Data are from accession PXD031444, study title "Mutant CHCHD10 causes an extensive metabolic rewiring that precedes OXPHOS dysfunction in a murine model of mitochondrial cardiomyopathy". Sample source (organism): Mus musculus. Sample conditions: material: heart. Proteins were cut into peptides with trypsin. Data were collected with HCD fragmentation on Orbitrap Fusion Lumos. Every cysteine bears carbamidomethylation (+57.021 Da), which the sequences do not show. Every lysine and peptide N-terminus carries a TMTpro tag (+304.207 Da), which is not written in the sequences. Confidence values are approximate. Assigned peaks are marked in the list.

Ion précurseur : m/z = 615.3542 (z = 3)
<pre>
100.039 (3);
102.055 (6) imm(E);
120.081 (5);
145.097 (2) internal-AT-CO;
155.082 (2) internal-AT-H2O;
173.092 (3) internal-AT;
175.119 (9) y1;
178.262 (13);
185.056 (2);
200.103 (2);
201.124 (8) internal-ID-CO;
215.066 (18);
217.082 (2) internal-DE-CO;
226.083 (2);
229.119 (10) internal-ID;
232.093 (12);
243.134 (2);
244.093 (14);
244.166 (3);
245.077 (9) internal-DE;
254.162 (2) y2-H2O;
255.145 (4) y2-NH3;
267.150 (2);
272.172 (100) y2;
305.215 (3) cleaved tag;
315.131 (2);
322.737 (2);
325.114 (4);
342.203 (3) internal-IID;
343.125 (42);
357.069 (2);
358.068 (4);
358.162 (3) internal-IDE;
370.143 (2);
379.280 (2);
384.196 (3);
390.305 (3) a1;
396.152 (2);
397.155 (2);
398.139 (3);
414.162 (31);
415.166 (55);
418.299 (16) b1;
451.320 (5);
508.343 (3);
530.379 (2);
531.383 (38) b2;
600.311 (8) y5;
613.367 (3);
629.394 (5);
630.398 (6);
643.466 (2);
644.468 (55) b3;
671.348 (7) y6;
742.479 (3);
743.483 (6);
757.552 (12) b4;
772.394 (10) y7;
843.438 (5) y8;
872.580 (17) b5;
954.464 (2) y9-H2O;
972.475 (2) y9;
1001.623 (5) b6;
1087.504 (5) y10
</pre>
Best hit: ILIIDEATANVDPR
Conf.: 99%
Other candidates: none in contention
Formula: C75[13C]7H139N19[15N]2O26; Monoisotopic mass: 1843.0376 Da; Mass error: +1.7 ppm; Matched intensity: 57%; Cleavages seen: 11 of 13; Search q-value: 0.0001